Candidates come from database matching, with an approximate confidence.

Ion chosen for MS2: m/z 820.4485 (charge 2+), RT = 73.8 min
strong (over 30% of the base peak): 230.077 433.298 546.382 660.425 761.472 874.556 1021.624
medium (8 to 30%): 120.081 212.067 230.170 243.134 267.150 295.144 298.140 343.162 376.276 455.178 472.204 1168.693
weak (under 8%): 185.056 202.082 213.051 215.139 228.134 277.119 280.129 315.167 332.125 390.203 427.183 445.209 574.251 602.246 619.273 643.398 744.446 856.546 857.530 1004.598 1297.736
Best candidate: DNLEFFLTNLGK(+229.16) - 99%
Modifications: a TMT 6/10/11-plex tag on K12 | Explained intensity: 93% | Measured neutral mass: 1638.882 Da | Residues the ladder does not order: D1-N2
Fragment ions: 120.081 -> imm. F | 202.082 -> a2 | 212.067 -> b2-H2O | 213.051 -> b2-NH3 | 215.139 -> int(LT) | 228.134 -> int(NL) | 230.077 -> b2 | 230.170 -> whole tag | 243.134 -> int(LE) | 267.150 -> int(FF-CO) | 277.119 -> int(EF) | 295.144 -> int(FF) | 315.167 -> a3 | 343.162 -> b3 | 376.276 -> y1 | 390.203 -> int(LEF) | 433.298 -> y2 | 455.178 -> b4-NH3 | 472.204 -> b4 | 546.382 -> y3 | 602.246 -> b5-NH3 | 619.273 -> b5 | 643.398 -> y4-NH3 | 660.425 -> y4 | 744.446 -> y5-NH3 | 761.472 -> y5 | 856.546 -> y6-H2O | 857.530 -> y6-NH3 | 874.556 -> y6 | 1004.598 -> y7-NH3 | 1021.624 -> y7 | 1168.693 -> y8 | 1297.736 -> y9

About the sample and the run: The origin of the sample is Mus musculus. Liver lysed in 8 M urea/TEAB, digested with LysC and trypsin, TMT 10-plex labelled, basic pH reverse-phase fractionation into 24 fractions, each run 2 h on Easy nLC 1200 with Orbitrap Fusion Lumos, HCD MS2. Conditions of this sample: run type: fraction series; material: liver; genotype: Hlcs floxed; time: 24 h fasted; tmt mix: eGFP-injected control and iCre-injected Hlcs liver knockout; fraction: 6. Digest: trypsin. The instrument was Orbitrap Fusion Lumos, and the fragmentation method was HCD.